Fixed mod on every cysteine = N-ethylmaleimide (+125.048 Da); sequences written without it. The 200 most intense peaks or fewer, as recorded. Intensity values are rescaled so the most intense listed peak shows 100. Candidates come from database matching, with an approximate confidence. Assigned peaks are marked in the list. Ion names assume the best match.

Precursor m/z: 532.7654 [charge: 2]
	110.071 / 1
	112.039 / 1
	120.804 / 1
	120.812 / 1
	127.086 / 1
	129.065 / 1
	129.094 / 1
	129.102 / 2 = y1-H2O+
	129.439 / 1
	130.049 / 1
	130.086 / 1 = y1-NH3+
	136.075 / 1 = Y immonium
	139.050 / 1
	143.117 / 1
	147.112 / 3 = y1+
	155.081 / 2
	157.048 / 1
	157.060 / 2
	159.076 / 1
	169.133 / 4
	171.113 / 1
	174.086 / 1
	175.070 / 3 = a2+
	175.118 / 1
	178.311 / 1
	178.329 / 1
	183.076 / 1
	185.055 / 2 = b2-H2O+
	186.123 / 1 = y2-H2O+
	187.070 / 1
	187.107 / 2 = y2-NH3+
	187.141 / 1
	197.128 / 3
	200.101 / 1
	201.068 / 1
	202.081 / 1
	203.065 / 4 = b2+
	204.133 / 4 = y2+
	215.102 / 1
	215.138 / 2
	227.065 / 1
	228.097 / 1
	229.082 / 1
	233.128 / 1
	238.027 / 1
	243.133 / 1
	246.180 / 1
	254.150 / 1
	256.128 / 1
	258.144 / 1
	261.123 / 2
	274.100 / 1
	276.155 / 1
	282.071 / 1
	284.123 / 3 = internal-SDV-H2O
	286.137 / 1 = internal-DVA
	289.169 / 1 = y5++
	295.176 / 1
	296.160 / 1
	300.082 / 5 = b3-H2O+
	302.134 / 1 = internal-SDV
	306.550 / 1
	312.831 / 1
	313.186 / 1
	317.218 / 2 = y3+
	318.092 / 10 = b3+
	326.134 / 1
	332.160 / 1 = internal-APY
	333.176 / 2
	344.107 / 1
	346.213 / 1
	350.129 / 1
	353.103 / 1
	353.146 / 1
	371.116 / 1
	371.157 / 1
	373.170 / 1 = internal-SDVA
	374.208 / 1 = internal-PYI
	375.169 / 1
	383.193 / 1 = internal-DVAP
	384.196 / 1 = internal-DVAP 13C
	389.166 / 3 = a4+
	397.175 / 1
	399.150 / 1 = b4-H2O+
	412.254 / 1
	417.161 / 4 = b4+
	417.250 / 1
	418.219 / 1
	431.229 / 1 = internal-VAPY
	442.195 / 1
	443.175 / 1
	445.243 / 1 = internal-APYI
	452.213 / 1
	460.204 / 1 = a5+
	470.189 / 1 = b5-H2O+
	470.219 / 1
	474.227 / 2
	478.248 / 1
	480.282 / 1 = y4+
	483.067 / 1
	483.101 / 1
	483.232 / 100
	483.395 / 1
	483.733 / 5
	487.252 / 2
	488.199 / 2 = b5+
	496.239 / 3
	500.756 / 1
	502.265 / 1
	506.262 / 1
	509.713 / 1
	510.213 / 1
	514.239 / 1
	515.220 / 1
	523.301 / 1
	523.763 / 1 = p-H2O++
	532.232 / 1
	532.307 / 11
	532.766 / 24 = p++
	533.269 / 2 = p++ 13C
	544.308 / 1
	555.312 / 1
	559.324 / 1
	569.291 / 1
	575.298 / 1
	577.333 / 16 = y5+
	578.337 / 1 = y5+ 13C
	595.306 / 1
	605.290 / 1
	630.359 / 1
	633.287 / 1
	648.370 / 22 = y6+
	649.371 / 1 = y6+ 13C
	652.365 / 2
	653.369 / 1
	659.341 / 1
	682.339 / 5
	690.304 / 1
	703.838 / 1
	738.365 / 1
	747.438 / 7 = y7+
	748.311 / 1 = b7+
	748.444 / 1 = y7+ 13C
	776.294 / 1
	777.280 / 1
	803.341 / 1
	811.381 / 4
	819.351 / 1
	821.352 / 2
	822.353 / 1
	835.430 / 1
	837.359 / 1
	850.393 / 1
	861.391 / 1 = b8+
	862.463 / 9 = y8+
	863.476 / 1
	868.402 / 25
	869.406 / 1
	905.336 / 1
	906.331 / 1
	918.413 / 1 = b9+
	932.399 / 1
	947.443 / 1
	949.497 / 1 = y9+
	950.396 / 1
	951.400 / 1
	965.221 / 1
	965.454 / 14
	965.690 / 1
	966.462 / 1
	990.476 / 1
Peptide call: N[Deamidated]SDVAPYIGK
ID confidence: 99%
Other candidates: none
Mods: deamidation on N1
Formula: C47H73N11O17
Calculated monoisotopic mass: 1063.5186 Da
Error: -2.2 ppm
Cleavages seen: 9 of 9
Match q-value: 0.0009
Neutral mass: 1063.516 Da
Residues whose order the peaks leave open: none

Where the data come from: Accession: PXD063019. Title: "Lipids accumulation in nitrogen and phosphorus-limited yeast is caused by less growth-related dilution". The study's record names Yarrowia lipolytica and Rhodotorula toruloides. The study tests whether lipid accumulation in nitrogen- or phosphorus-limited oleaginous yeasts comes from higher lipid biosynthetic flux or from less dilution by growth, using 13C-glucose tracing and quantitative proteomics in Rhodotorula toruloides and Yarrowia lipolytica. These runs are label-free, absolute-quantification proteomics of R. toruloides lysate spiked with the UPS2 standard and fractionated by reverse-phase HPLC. The sample: strain: IFO0880; material: cells; method: label-free data-dependent acquisition, Orbitrap Fusion Lumos. Proteolysis: trypsin. These are HCD spectra.